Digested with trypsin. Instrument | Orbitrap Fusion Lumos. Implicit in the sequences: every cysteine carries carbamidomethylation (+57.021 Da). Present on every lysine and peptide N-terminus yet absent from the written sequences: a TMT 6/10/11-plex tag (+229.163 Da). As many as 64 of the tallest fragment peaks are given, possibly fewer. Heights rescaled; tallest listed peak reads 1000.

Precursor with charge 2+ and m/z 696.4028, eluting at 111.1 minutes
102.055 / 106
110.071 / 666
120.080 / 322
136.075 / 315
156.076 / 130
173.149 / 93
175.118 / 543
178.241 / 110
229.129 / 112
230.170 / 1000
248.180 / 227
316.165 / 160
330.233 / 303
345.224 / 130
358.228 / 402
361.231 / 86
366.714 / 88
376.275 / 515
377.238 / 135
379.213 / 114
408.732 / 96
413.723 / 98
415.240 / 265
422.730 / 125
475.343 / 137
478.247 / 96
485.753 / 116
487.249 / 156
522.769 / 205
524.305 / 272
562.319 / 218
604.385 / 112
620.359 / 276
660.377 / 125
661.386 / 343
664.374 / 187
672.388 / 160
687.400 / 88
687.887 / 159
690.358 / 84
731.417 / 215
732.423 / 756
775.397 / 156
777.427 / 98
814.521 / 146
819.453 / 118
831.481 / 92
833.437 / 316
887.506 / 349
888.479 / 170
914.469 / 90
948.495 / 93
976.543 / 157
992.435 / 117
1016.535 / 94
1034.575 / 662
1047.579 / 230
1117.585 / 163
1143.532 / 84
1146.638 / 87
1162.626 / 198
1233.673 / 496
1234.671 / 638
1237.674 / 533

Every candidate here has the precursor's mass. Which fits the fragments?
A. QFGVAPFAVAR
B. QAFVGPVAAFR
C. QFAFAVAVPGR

Choice A (QFGVAPFAVAR). The matched b and y ions number 13 for A, 6 for B and 5 for C.

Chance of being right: 0.99
Peak labels: 120.080 = imm F, 175.118 = y1, 229.129 = y2-NH3, 230.170 = cleaved tag, 316.165 = int APF, 330.233 = a1, 345.224 = y3, 358.228 = b1, 415.240 = int VAPF, 562.319 = b3, 660.377 = y6, 661.386 = b4, 687.400 = precursor-H2O 2+, 687.887 = precursor-NH3 2+, 731.417 = y7, 732.423 = b5, 887.506 = y9, 976.543 = b7, 1034.575 = y10, 1047.579 = b8, 1146.638 = b9